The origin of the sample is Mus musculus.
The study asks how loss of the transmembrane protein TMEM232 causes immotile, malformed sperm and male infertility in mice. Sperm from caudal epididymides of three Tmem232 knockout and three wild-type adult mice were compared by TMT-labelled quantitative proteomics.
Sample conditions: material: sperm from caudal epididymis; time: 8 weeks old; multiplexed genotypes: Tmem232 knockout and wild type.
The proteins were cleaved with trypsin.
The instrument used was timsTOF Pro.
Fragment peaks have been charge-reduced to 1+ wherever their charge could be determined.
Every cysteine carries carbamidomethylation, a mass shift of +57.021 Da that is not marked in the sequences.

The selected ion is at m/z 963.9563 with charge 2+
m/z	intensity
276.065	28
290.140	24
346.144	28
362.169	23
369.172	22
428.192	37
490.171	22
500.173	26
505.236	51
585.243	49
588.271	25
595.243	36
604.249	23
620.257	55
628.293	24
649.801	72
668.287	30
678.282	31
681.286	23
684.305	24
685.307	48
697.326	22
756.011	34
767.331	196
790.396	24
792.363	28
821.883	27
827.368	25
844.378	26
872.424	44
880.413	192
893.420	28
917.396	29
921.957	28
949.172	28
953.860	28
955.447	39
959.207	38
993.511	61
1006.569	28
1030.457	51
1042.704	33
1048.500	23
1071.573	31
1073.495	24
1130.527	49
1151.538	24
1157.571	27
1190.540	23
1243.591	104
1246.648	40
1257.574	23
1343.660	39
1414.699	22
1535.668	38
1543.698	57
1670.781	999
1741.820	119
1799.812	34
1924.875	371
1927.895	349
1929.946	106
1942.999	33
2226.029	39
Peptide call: NAAPCAVSYLLFDQSDR (0.99)
PTMs: only the fixed ones; Molecular formula: C83H127N23O28S; Calculated monoisotopic mass: 1925.8942 Da; Error: +2.0 ppm; Explained intensity: 46%; Cleavages seen: 9 of 16; Neutral mass: 1925.898 Da; Stretches of unproven order: N1-A2, P4-A6, S8-L10, Q14-S15, D16-R17
What each peak is:
| m/z | ion |
|---|---|
| 290.140 | y2 |
| 428.192 | int. PCAV |
| 505.236 | y4 |
| 585.243 | b6 |
| 620.257 | y5 |
| 684.305 | b7 |
| 767.331 | y6 |
| 827.368 | y14-NH3²⁺ |
| 880.413 | y7 |
| 955.447 | parent-NH3²⁺ |
| 1030.457 | b10-NH3 |
| 1243.591 | y10 |
| 1670.781 | y14 |
| 1741.820 | y15 |